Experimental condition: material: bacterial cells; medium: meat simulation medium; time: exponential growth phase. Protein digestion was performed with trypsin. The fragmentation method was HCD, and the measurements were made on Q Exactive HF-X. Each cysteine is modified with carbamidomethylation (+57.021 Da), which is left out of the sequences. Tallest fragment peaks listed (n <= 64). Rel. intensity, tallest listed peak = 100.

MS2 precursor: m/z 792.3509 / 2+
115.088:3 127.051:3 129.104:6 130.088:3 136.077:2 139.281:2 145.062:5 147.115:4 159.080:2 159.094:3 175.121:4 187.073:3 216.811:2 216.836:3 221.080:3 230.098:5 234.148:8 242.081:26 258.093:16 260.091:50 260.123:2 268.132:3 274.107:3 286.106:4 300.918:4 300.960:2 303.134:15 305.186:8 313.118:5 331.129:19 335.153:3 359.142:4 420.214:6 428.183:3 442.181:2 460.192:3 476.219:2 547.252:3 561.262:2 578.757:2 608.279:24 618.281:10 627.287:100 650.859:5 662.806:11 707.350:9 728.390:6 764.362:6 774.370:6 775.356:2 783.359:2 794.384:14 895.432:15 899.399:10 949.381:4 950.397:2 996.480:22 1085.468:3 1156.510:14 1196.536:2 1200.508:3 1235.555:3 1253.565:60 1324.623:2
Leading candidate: GSDAPCTTSVGMDASK
P(correct): 0.99
Other contenders: none close
Modified residues: only the fixed ones | Elemental formula: C61H102N18O27S2 | Monoisotopic mass: 1582.6603 Da | Share of listed intensity explained: 82% | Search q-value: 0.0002 | Protein match: Acetaldehyde dehydrogenase (Acetylating) (RAK27_04075, A0AAW9K6A1) | Protein's organism: Carnobacterium maltaromaticum | Observed mass: 1582.687 Da | Order not fixed by the main ion series: G1-S2, G11-M12
Fragment matches:
| m/z | ion |
|---|---|
| 127.05 | b2-H2O+ |
| 129.10 | y1-H2O+ |
| 130.09 | y1-NH3+ |
| 145.06 | b2+ |
| 147.12 | y1+ |
| 159.08 | internal AS |
| 187.07 | internal DA |
| 230.10 | internal PC-CO |
| 234.15 | y2+ |
| 242.08 | b3-H2O+ |
| 258.09 | internal PC |
| 260.09 | b3+ |
| 274.11 | internal SDA |
| 303.13 | a4+ |
| 305.19 | y3+ |
| 313.12 | b4-H2O+ |
| 331.13 | b4+ |
| 359.14 | internal PCT |
| 420.21 | y4+ |
| 428.18 | b5+ |
| 460.19 | internal PCTT |
| 578.76 | y11++ |
| 608.28 | y6+ |
| 618.28 | y12-H2O++ |
| 627.29 | y12++ |
| 662.81 | y13++ |
| 707.35 | y7+ |
| 794.38 | y8+ |
| 895.43 | y9+ |
| 996.48 | y10+ |
| 1156.51 | y11+ |
| 1235.56 | y12-H2O+ |
| 1253.57 | y12+ |